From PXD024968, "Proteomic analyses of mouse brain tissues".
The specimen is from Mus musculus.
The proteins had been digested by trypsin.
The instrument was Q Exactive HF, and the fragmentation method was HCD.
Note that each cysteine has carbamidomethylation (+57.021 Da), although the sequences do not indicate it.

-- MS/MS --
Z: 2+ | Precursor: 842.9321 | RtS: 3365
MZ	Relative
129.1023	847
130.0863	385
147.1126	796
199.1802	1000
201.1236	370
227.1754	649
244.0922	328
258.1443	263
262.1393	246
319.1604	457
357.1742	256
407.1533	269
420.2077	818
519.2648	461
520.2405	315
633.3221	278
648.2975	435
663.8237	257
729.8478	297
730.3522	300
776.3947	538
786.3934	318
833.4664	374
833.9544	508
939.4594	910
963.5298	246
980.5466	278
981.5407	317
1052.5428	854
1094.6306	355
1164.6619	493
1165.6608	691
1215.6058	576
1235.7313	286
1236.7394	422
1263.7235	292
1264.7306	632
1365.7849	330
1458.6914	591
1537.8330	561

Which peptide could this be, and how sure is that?
ILDQYLYKEGWEK - high

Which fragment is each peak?
  129.1023 y1-H2O
  130.0863 y1-NH3
  147.1126 y1
  199.1802 a2
  227.1754 b2
  244.0922 internal DQ
  258.1443 y2-H2O
  357.1742 internal LDQ
  407.1533 internal DQY
  520.2405 internal LDQY
  633.3221 b5
  648.2975 y5
  663.8237 y10-NH3++
  729.8478 y11++
  730.3522 y11++ isotope
  776.3947 y6
  786.3934 y12++
  939.4594 y7
  1052.5428 y8
  1215.6058 y9
  1458.6914 y11

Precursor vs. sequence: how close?
Computed m/z 842.9327, giving -0.7 ppm error.

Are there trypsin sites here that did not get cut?
1 missed, following K8.

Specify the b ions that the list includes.
b2 and b5.